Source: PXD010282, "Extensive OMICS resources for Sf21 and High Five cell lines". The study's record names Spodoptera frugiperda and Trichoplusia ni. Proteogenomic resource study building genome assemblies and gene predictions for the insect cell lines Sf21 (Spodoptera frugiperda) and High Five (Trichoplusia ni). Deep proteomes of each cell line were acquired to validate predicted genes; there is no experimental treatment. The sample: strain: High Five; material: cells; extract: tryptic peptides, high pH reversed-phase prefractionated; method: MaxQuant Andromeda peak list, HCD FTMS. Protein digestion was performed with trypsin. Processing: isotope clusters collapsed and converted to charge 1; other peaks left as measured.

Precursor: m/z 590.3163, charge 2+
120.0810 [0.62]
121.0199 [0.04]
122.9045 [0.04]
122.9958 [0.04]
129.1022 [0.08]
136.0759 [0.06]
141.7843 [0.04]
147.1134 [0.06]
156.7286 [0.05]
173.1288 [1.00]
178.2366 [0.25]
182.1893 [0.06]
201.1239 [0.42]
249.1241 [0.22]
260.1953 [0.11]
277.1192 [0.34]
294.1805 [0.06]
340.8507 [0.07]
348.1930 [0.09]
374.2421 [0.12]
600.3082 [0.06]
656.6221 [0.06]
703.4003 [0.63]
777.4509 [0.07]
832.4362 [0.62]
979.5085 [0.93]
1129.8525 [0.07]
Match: SLFELSENLK (prob. 0.99)
Mods: none | Elemental formula: C53H86N12O18 | Calculated monoisotopic mass: 1178.6183 Da | Peptide ends: one end was not made by the enzyme | Stretches of unproven order: S1-L2, L5-E7
Identified fragments: imm(F) (120.08) | y1-18 (129.10) | y1 (147.11) | a2 (173.13) | b2 (201.12) | internal-FE-28 (249.12) | y2 (260.20) | internal-FE (277.12) | b3 (348.19) | y3 (374.24) | y6 (703.40) | y7 (832.44) | y8 (979.51)